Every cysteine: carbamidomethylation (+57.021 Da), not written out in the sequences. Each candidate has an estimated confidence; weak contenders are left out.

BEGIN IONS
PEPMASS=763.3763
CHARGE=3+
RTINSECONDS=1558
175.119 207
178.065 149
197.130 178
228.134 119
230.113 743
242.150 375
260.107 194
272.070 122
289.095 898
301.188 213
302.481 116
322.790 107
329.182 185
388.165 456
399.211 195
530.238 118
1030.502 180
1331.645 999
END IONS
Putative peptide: AAVCQVTGAVPGFGHNVSHSHR
Probability: 0.90
Mods: only the fixed ones | Molecular formula: C97H150N34O29S | Mass error: +1.8 ppm | Source protein: 50S ribosomal protein L28 (rpmB, A0ACD4B566) | Location: 2-23 | Observed mass: 2287.107 Da | Residues whose order the peaks leave open: A1-V3, C4-Q5, V6-V10, P11-F13, G14-H19, S20-H21
Peak annotations: y12 1331.65, int. TGA 230.11, int. VCQ 388.17, b3 242.15, y1 175.12, y3 399.21, int. QVT 329.18, y9 1030.50, int. GAV 228.13, b5 530.24

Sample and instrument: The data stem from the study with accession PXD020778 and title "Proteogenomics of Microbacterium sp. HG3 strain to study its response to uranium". Sample organism: Microbacterium sp. Conditions of this sample: strain: HG3. The protease here was trypsin. The mass spectrometer was Q Exactive HF.